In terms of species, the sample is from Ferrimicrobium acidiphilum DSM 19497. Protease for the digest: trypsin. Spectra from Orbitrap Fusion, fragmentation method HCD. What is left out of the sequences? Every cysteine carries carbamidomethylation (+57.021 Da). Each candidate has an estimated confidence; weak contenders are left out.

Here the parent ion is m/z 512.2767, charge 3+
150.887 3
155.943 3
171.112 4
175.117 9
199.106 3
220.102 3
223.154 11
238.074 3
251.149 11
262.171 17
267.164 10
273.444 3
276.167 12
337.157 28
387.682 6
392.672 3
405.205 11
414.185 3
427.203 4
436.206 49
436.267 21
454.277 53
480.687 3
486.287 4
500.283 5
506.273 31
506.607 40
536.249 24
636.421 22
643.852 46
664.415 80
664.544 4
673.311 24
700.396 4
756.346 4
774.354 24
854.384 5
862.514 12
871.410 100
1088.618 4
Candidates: {"RIPSPLPTHMTER": "99%"}
Precursor error: -0.2 ppm | Matched intensity: 82% | Cleavages seen: 8 of 12 | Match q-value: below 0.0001 | Protein: Serine/threonine phosphatase stp (stp2, A0A0D8FTE3) | Location: 265-277 | Termini: one end was not made by the enzyme | Stretches of unproven order: R1-S4, T11-E12
Fragment matches: y1 +R = 175.117, y3 +TE = 405.205, y4 +M = 536.249, y5 +H = 673.311, y5^2 = 337.157, y6 +T = 774.354, y6^2 = 387.682, y7 +P = 871.410, y7^2 = 436.206, b4 = 454.277, b5^2 +P = 276.167, b6 +L = 664.415, b8 +PT = 862.514, b9^2 +H = 500.283, y6-H2O = 756.346, y7-NH3 = 854.384, y7-H2O^2 = 427.203, b4-H2O = 436.267, b5-H2O^2 = 267.164, a6 = 636.421, parent-H2O^3 = 506.273, parent-NH3^3 = 506.607, int. PT-CO = 171.112, int. PT = 199.106